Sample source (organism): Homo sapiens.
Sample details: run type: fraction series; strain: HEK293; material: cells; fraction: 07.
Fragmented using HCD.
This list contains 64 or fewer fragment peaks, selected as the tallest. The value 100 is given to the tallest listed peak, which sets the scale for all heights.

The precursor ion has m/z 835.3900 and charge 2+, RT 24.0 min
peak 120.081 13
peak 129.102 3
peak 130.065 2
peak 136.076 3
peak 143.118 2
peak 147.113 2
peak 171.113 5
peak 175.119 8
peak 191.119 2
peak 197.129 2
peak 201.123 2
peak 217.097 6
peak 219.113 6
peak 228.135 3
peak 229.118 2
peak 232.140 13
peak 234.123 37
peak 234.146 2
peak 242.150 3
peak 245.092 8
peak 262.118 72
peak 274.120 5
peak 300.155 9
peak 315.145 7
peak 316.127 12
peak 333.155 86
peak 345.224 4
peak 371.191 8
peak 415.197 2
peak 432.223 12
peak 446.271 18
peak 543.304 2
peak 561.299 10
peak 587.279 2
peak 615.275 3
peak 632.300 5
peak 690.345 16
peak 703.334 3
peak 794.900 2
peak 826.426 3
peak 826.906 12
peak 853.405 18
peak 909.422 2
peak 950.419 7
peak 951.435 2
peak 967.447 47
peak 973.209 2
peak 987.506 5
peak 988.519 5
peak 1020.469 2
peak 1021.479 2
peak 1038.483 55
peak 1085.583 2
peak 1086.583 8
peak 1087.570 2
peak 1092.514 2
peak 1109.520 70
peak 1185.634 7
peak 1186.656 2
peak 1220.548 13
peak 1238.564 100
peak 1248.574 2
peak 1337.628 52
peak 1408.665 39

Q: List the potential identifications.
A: NFAVEAANYQ[+0.9840]DTIGR, fairly confident

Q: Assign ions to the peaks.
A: 175.12 y1, 232.14 y2, 345.22 y3, 446.27 y4, 561.30 y5, 690.35 y6, 853.41 y7, 967.45 y8, 1038.48 y9, 1109.52 y10, 1238.56 y11, 1337.63 y12, 1408.67 y13, 262.12 b2, 333.16 b3, 432.22 b4, 632.30 b6, 703.33 b7, 950.42 y8-17, 1020.47 y9-18, 1220.55 y11-18, 245.09 b2-17, 315.15 b3-18, 316.13 b3-17, 415.20 b4-17, 615.28 b6-17, 234.12 a2, 143.12 int(AV-28), 171.11 int(AV), 191.12 int(FA-28), 201.12 int(VE-28), 219.11 int(FA), 229.12 int(VE), 300.16 int(AVE), 371.19 int(AVEA), 120.08 immonium F, 136.08 immonium Y, 1021.48 y9-18 iso1

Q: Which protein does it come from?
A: Vimentin (VIM, P08670), residues 350 to 364.